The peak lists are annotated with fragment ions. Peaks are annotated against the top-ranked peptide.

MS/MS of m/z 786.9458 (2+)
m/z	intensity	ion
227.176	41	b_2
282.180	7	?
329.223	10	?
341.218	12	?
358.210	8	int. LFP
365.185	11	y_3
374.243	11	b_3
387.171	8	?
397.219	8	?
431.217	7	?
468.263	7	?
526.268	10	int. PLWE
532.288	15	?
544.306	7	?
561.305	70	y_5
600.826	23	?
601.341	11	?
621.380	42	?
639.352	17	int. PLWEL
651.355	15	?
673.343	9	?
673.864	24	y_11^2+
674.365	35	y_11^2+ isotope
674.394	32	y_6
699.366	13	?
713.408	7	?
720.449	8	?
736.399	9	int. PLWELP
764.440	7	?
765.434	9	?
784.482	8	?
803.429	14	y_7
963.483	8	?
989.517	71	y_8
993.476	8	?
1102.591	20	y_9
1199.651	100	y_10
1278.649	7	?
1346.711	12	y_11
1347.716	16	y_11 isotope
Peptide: LLFPLWELPVMSK
How sure: 0.99
Modifications: none; Chemical formula: C78H121N15O17S; Calculated mass: 1571.8786 Da; Precursor mass error: -1.0 ppm; Bonds covered: 8 of 12; Precursor neutral mass: 1571.877 Da; Order not fixed by the main ion series: P9-V10, M11-K13

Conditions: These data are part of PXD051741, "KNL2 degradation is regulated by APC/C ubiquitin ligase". Derived from Arabidopsis thaliana. GS-tagged KNL2 was affinity-purified on IgG magnetic beads from PSB-D cell extracts, separated by SDS-PAGE, and the gel lanes were sliced and digested in-gel with trypsin. Peptides were run on a C18 nanoLC coupled to a maXis plus UHR-QTOF with DDA and CID. Recorded for this sample: extract: IgG bead affinity purification, in-gel tryptic digest. Digestion: trypsin. The instrument used was maXis.